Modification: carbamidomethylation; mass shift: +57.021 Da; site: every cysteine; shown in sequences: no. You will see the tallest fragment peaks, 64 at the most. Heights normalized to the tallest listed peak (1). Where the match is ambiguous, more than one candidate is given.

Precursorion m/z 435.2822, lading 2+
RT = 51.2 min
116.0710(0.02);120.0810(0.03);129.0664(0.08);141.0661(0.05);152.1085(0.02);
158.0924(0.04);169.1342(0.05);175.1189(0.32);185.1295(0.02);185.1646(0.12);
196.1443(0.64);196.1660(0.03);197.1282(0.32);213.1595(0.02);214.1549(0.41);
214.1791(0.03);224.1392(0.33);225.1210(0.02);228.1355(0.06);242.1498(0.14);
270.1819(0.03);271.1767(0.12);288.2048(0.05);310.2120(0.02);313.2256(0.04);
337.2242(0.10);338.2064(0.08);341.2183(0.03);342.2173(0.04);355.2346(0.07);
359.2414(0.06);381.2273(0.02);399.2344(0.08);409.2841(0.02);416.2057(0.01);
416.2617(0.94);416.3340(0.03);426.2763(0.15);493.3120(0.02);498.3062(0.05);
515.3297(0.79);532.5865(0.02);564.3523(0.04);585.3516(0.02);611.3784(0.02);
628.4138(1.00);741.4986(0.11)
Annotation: {"y1": 175.1189, "y2": 288.2048, "y3": 359.2414, "y4": 416.2617, "y5": 515.3297, "y6": 628.4138, "y7": 741.4986, "b2": 242.1498, "b3": 355.2346, "y1-NH3": 158.0924, "y2-NH3": 271.1767, "y3-NH3": 342.2173, "y4-NH3": 399.2344, "y5-NH3": 498.3062, "b2-H2O": 224.1392, "b2-NH3": 225.1210, "b3-H2O": 337.2242, "b3-NH3": 338.2064, "b5-H2O": 493.3120, "b6-H2O": 564.3523, "a2": 214.1549, "precursor-H2O^2": 426.2763, "int GA": 129.0664, "int AL": 185.1295, "int LV-CO": 185.1646, "int LV": 213.1595, "int VGA": 228.1355, "int LVG": 270.1819, "int LVGA": 341.2183}
Top candidate: QLLVGALR, firm, 99%
Chemical formula: C39H72N12O10
Error: +0.5 ppm
Intensity explained: 79%
Bond coverage: 7 of 7
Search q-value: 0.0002
Source protein: Monocyte differentiation antigen CD14 (CD14, P08571)
Residues: 104-111
Observed mass: 868.550 Da
Order taken from the database: none

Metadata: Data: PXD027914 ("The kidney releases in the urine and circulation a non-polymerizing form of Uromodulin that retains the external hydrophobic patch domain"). The analysed material came from Homo sapiens. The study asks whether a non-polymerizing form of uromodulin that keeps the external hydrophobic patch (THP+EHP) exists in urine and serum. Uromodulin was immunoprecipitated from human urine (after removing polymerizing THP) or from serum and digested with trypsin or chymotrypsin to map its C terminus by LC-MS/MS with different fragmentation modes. Conditions of this sample: material: urine; method: Orbitrap Exploris 480, FAIMS 3 compensation voltages, 180 min gradient. Proteins were proteolysed with trypsin. Precursor fragmentation: HCD.